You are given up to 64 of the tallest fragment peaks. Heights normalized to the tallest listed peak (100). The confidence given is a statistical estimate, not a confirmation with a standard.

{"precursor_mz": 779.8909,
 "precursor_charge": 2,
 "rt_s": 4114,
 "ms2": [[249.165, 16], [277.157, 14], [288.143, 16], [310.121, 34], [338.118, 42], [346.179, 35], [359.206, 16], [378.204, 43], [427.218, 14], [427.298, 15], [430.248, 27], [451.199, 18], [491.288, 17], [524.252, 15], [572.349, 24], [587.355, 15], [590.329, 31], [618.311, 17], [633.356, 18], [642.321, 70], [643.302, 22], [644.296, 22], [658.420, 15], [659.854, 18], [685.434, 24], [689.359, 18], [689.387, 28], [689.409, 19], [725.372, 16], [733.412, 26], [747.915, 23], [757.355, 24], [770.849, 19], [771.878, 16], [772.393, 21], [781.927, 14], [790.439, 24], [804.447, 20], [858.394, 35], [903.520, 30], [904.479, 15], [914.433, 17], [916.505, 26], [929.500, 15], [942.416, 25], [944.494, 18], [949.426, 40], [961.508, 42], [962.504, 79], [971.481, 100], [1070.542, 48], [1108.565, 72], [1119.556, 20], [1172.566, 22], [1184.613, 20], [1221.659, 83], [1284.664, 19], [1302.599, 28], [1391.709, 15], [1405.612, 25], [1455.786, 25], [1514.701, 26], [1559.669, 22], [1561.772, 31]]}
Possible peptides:
1. YC(pam)LFGNTVNLTSR [secure, 99%]
Molecular formula: C68H107N19O21S | Calculated monoisotopic mass: 1557.7610 Da | Precursor mass error: +4.0 ppm | Explained intensity: 26% | Bonds covered: 7 of 12 | Source protein: Guanylate cyclase soluble subunit beta-1 (GUCY1B1, Q02153) | Residues: 540-552 | Species: Homo sapiens | Order not shown by the fragments: Y1-C2, N9-R13
Peak identities: y11 1221.659; y10 1108.565; b2 338.118; y9 961.508; y3-NH3 346.179; a2 310.121; y5 590.329; y6 689.387; y7 790.439; y12-H2O++ 689.359; y9-NH3 944.494; b3 451.199; y8 904.479

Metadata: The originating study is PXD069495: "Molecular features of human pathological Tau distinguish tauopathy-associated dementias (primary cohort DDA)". The biological source of the sample is Homo sapiens. Experimental condition: material: cerebral cortex; clinical group: chronic traumatic encephalopathy; extract: sarkosyl-insoluble fraction. Cleaved with trypsin. The measurements were made on timsTOF Pro.